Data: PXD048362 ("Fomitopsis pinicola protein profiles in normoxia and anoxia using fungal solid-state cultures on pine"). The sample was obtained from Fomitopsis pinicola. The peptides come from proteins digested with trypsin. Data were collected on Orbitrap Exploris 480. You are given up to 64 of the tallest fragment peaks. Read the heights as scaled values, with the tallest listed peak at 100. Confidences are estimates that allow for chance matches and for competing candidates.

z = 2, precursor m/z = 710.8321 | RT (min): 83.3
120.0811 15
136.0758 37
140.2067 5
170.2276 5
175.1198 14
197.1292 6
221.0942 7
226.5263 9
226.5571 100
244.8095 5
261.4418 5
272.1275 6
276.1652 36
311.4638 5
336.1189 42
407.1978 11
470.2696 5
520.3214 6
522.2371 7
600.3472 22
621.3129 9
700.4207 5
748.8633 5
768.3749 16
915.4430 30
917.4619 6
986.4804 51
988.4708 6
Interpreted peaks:
120.0811 → imm(F)
136.0758 → imm(Y)
175.1198 → y1
221.0942 → b2
272.1275 → internal GDV
276.1652 → y2
336.1189 → b3
522.2371 → y4
768.3749 → y6
915.4430 → y7
986.4804 → y8
Peptide call: YGDVAFFVMDTR - almost certain, 99%
Calculated mass: 1419.6493 Da
Precursor error: +0.3 ppm
Explained intensity: 55%
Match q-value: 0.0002
Residues the ladder does not order: Y1-G2, F7-V8, M9-D10